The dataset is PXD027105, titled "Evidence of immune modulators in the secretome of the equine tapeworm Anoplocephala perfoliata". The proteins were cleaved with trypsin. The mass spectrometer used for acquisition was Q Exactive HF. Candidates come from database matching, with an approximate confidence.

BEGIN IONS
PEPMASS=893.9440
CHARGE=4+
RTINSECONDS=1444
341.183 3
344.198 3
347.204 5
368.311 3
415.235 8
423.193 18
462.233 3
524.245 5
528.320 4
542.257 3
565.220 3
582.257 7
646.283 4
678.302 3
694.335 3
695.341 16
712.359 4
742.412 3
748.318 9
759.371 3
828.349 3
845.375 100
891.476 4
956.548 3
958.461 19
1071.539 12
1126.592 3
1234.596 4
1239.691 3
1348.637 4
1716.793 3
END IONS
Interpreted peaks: 845.38 (y8), 958.46 (y9), 423.19 (y8(2+)), 695.34 (b7-17), 1071.54 (y10), 748.32 (y7), 415.24 (PVFA internal), 582.26 (b6-17), 524.25 (b5-18), 347.20 (y3), 646.28 (PDGVNY internal), 1348.64 (y12), 712.36 (b7), 528.32 (PVFAI internal), 1234.60 (y11), 344.20 (PVF internal), 1126.59 (b11), 542.26 (b5), 1716.79 (y16), 828.35 (y8-17), 1239.69 (b12), 462.23 (y4)
Putative peptide: EANNLGIPVFAIVDTNSTPDGVNYIIPGNDDATR
Confidence in the match: high
Other possibilities: nothing close
Mass error: +1.1 ppm; Share of listed intensity explained: 90%; Cleavages seen: 13 of 33; Observed mass: 3571.747 Da; Order taken from the database: E1-L5, G6-I7, P8-A11, V13-T18, P19-V22, G28-D30, A32-R34